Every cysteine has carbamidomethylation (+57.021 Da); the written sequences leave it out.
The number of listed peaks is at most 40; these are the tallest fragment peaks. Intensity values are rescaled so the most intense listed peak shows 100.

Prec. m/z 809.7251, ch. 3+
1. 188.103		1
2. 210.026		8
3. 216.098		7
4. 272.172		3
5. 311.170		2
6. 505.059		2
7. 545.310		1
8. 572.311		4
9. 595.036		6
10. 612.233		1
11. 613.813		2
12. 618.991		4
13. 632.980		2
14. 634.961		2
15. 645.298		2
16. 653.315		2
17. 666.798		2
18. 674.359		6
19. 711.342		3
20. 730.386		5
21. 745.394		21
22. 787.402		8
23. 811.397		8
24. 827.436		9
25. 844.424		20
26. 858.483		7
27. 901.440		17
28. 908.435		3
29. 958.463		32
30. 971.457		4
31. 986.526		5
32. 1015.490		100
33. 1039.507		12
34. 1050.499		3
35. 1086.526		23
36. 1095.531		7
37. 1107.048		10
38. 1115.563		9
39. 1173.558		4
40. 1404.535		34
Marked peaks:
y2: 272.172
y5: 572.311
y7: 730.386
y8: 787.402
y9: 844.424
y10: 901.440
y11: 958.463
y12: 1015.490
y13: 1086.526
y14: 1173.558
b2: 216.098
b7: 827.436
b9: 1039.507
b3-H2O: 311.170
a2: 188.103
Best candidate: NTLNIRDPDGGTSAGGGGGGTAQTPR
Estimated confidence: 99%
PTMs: none
Error: +0.0 ppm
Intensity explained: 62%
Bonds covered: 13 of 25
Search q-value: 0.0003
Protein: VASt domain-containing protein (CHLRE_16g664050v5, A0A2K3CTR2)
Organism: Chlamydomonas reinhardtii
Order not fixed by the main ion series: N1-T2, L3-D7, P8-D9, G10-T12, G20-T21, A22-T24, P25-R26

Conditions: Sample: Chlamydomonas reinhardtii. Experimental condition: material: isolated lipid droplets; treatment: nitrogen starvation; genotype: abhd1-2 knockout. Peptides were generated by digestion with trypsin. For these measurements the instrument was Q Exactive HF.